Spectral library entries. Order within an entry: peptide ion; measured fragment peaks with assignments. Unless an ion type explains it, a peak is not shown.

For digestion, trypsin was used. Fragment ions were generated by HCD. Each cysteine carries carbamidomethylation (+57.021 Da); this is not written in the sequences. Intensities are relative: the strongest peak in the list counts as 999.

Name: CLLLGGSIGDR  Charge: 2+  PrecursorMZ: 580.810
133.043	106	a1
143.118	75	internal-LG-CO
158.093	17	y1-NH3
171.113	19	internal-LG
173.129	50	internal-SI-CO
175.119	214	y1
183.113	70	internal-SI-H2O
199.181	74	internal-LL-CO
201.125	22	internal-SI
227.176	50	internal-LL
246.127	999	a2
256.112	14	b2-H2O
274.123	732	b2
315.167	15	internal-LGGS
330.143	32	y3-NH3
347.167	36	y3
359.213	39	a3
369.197	22	b3-H2O
387.207	496	b3
460.249	19	y4
547.284	32	y5
604.306	132	y6
643.313	21	y7-H2O
644.297	18	y7-NH3
661.327	875	y7
756.402	18	y8-H2O
757.390	14	y8-NH3
774.412	719	y8
887.496	627	y9
1000.573	26	y10
Chance of being right: 0.99

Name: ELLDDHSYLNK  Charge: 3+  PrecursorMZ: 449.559
147.113	999	y1
215.140	618	a2
225.123	110	b2-H2O
244.130	193	y2-NH3
261.156	392	y2
368.121	158	internal-DDH
374.242	127	y3
381.202	269	y6++
429.710	111	y7-H2O++
438.715	267	y7++
455.153	141	internal-DDHS
487.223	156	b8++
487.723	175	b8++ isotope
496.229	736	y8++
537.305	162	y4
552.771	315	y9++
624.330	246	y5
991.454	103	y8
Chance of being right: 0.99

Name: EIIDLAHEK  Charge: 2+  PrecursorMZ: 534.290
129.103	784	y1-H2O
130.087	196	y1-NH3
147.113	471	y1
215.139	999	a2
258.146	218	y2-H2O
276.157	158	y2
413.218	293	y3
484.247	184	y4
597.334	312	y5
712.364	725	y6
825.450	443	y7
Chance of being right: 0.99

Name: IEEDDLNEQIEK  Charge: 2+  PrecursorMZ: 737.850
215.140	999	a2
243.134	887	b2
258.145	108	y2-H2O
276.156	160	y2
389.236	121	y3
517.298	123	y4
646.340	140	y5
728.848	108	precursor-H2O++
760.385	290	y6
873.459	223	y7
988.500	156	y8
1103.519	393	y9
1214.560	159	y10-H2O
1232.566	631	y10
1343.583	98	y11-H2O
1361.605	300	y11
Chance of being right: 0.99

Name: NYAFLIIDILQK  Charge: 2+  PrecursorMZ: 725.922
250.119	999	a2
258.144	195	y2-NH3
275.173	165	y2
278.115	745	b2
332.198	125	internal-AFL
342.204	332	internal-IID
349.150	712	b3
388.258	143	y3
455.288	154	internal-LIID
496.221	163	b4
501.344	183	y4
616.362	154	y5
729.454	316	y6
842.538	279	y7
955.617	354	y8
1102.692	358	y9
Chance of being right: 0.99